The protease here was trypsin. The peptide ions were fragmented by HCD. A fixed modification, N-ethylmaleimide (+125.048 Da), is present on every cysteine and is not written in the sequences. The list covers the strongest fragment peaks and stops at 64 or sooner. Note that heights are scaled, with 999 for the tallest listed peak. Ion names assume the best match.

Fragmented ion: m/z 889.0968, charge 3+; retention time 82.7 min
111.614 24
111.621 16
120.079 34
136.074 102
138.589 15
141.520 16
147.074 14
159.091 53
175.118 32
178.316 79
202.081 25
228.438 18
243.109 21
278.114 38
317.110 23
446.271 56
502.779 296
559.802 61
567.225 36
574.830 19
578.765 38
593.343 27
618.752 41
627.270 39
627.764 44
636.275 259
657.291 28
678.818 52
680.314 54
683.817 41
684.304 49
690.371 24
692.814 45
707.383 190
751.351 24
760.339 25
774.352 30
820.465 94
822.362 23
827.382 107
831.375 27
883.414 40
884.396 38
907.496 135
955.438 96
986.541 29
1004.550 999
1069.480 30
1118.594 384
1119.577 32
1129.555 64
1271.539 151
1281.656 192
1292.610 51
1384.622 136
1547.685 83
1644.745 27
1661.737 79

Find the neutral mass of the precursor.
2664.269 Da, which is the difference m/z − 1.00728 multiplied by 3.

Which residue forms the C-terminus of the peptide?
Arginine, written R.

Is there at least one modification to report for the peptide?
No modification to report.

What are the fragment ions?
[(120.079, "imm(F)"), (136.074, "imm(Y)"), (159.091, "imm(W)"), (175.118, "y1"), (202.081, "int NS"), (243.109, "int GAN"), (278.114, "int YN"), (317.110, "int NSD"), (446.271, "y4"), (502.779, "y9^2"), (559.802, "y10^2"), (567.225, "b4"), (578.765, "b10^2"), (593.343, "y5"), (627.270, "b11-H2O^2"), (627.764, "b11-NH3^2"), (636.275, "b11^2"), (680.314, "b5"), (683.817, "b12-H2O^2"), (684.304, "b12-NH3^2"), (692.814, "b12^2"), (707.383, "y6"), (774.352, "b13^2"), (820.465, "y7"), (822.362, "b14-H2O^2"), (827.382, "b6"), (831.375, "b14^2"), (883.414, "precursor-NH3^3"), (884.396, "b7"), (907.496, "y8"), (955.438, "b8"), (986.541, "y9-H2O"), (1004.550, "y9"), (1069.480, "b9"), (1118.594, "y10"), (1271.539, "b11"), (1281.656, "y11"), (1384.622, "b12"), (1547.685, "b13"), (1661.737, "b14")]

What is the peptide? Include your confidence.
WQHDLFGANSDLYNPSINFSAIR
Estimated confidence: near certain, 99%

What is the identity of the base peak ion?
m/z 1004.550 = y9; the last 9 residues (PSINFSAIR), charge 1+.

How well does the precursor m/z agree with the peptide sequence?
The expected m/z is 889.0980, making the error -1.3 ppm.

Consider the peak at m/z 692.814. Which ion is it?
m/z 692.814: b12^2, the first 12 residues (WQHDLFGANSDL), charge 2+.